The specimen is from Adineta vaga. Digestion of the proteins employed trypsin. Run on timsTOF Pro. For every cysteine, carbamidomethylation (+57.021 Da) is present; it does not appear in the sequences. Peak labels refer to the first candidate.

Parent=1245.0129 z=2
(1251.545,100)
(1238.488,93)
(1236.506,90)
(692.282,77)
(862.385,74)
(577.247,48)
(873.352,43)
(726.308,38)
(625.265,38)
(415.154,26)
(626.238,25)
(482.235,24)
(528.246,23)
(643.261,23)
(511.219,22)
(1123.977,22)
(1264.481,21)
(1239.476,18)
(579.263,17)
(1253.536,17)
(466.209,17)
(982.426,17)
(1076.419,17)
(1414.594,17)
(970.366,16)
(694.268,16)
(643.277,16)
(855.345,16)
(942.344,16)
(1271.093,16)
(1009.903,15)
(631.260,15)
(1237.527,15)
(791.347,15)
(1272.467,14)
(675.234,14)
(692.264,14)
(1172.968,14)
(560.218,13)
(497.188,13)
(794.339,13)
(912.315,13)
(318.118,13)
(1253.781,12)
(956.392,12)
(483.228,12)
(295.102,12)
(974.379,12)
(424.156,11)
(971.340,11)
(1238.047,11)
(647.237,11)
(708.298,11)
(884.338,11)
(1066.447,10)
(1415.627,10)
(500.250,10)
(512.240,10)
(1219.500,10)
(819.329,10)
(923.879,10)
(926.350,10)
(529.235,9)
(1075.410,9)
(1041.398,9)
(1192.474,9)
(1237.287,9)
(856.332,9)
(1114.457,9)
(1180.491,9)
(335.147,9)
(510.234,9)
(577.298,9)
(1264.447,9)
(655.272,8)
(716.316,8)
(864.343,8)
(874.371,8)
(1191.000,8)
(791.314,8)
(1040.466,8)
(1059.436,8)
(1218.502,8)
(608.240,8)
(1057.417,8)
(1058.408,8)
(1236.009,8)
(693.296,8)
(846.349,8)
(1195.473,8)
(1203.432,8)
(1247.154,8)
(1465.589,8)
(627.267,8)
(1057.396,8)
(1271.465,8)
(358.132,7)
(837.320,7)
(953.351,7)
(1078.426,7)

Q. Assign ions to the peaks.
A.
y2-NH3	318.118
y2	335.147
b3	358.132
b4	415.154
b5-H2O	510.234
b5-NH3	511.219
b5	528.246
y4-NH3	560.218
y4	577.247
b6-H2O	625.265
b6-NH3	626.238
b6	643.261
y5	692.282
b7-H2O	726.308
y6	791.347
b8-H2O	855.345
b8-NH3	856.332
y7	862.385
y14-H2O²⁺	864.343
b8	873.352
y15²⁺	923.879
b9-H2O	970.366
b9-NH3	971.340
b10-H2O	1057.417
b10-NH3	1058.408
y18²⁺	1066.447
b10	1075.410
y19-H2O²⁺	1114.457
y20²⁺	1180.491
prec-H2O²⁺	1236.009
prec-NH3²⁺	1236.506
b11	1238.488
y10	1251.545
y11	1414.594

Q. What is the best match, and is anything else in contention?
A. {"ENNGIDTEDSYPYEAVDNQCR": "99%"}

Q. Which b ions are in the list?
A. b3, b4, b5, b6, b8, b10 and b11.

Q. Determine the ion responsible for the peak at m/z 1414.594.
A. You are looking at y11 at m/z 1414.594, which corresponds to the last 11 residues (YPYEAVDNQCR), charge 1+.

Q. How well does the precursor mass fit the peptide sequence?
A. We calculate m/z 1245.0115, so the error is +1.1 ppm.